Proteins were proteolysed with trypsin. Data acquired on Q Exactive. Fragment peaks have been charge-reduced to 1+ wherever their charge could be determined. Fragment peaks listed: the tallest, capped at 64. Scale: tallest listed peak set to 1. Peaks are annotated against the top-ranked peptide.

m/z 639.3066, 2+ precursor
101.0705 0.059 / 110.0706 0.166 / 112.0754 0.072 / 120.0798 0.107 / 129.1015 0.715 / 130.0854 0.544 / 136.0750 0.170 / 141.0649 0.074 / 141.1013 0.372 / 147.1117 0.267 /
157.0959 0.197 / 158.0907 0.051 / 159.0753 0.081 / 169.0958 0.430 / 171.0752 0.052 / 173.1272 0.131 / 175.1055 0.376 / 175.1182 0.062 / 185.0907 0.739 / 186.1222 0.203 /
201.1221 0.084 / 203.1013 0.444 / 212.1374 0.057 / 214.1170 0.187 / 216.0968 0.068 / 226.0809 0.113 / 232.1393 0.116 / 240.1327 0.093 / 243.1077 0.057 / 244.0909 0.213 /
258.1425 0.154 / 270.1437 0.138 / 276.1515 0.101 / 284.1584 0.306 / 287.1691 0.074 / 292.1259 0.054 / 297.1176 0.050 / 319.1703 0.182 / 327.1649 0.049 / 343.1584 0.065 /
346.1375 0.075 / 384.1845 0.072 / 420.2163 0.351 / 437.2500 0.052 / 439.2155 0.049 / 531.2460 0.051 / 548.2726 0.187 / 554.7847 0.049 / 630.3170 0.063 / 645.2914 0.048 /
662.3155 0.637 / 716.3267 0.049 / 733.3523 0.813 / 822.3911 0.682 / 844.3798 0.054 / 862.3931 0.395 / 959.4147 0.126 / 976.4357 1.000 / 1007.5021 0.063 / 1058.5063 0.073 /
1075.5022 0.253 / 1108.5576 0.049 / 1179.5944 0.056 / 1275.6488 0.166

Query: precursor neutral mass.
1276.599 Da, from (m/z − 1.00728) × 2.

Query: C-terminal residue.
It is arginine (R).

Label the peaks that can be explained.
| m/z | ion |
|---|---|
| 101.0705 | imm. Q |
| 158.0907 | y1-NH3 |
| 173.1272 | int. TV-CO |
| 175.1055 | a2 |
| 175.1182 | y1 |
| 185.0907 | b2-H2O |
| 186.1222 | int. VN-CO |
| 201.1221 | int. TV |
| 203.1013 | b2 |
| 214.1170 | int. VN |
| 216.0968 | int. NE-CO |
| 226.0809 | int. NE-H2O |
| 232.1393 | y2 |
| 243.1077 | int. NQ |
| 244.0909 | int. NE |
| 284.1584 | b3-H2O |
| 319.1703 | y3 |
| 343.1584 | int. VNE |
| 420.2163 | y4 |
| 531.2460 | y5-NH3 |
| 548.2726 | y5 |
| 645.2914 | y6-NH3 |
| 662.3155 | y6 |
| 716.3267 | y7-NH3 |
| 733.3523 | y7 |
| 844.3798 | y8-H2O |
| 862.3931 | y8 |
| 959.4147 | y9-NH3 |
| 976.4357 | y9 |
| 1075.5022 | y10 |

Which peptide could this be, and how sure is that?
1. TTVNEANQTSGR (prob. 0.99)

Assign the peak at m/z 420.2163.
The peak at m/z 420.2163 is the ion y4, which here means the last 4 residues (TSGR), charge 1+.

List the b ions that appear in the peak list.
b2.